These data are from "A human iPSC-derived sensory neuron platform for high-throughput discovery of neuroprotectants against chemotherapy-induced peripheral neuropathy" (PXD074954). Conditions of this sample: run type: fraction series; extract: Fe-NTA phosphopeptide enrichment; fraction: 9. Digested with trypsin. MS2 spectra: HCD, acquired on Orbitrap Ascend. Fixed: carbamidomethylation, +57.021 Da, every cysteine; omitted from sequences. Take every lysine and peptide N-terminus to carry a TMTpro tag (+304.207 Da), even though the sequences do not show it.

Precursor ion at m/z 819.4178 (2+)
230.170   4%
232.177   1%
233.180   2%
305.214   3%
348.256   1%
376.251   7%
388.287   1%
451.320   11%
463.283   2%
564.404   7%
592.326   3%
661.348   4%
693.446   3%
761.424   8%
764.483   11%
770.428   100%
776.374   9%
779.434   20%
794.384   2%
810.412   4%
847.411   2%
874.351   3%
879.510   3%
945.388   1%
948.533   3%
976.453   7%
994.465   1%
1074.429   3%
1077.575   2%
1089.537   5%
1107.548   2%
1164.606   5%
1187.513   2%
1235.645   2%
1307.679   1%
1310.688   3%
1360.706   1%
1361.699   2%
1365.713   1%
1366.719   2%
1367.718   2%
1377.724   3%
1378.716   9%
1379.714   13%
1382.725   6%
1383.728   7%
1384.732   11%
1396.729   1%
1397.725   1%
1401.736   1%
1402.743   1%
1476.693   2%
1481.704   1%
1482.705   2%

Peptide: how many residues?
The peptide is 9 residues long.

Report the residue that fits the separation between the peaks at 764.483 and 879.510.
Peak-to-peak difference 115.027; matches aspartate (D), residue mass 115.027.

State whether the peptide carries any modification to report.
Yes, this peptide has phosphorylation on S4.

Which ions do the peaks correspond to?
{"y1": 451.320, "y2": 564.404, "y3": 693.446, "y4": 764.483, "y5": 879.510, "b1": 376.251, "b2": 463.283, "b3": 592.326, "b5": 874.351, "b6": 945.388, "b7": 1074.429, "b8": 1187.513, "y6-H3PO4": 948.533, "y7-H3PO4": 1077.575, "y8-H3PO4": 1164.606, "b4-H3PO4": 661.348, "b5-H3PO4": 776.374, "b6-H3PO4": 847.411, "b7-H3PO4": 976.453, "b8-H3PO4": 1089.537, "a1": 348.256, "p-H3PO4^2": 770.428, "p-H2O^2": 810.412, "whole tag": 305.214}

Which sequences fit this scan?
ASES[Phospho]DAEIK
Confidence: confident
Next best: nothing close

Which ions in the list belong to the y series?
y1, y2, y3, y4 and y5.

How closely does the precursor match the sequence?
We calculate m/z 819.4176, so the error is +0.3 ppm.

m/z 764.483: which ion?
m/z 764.483 represents y4, namely the last 4 residues (AEIK), charge 1+.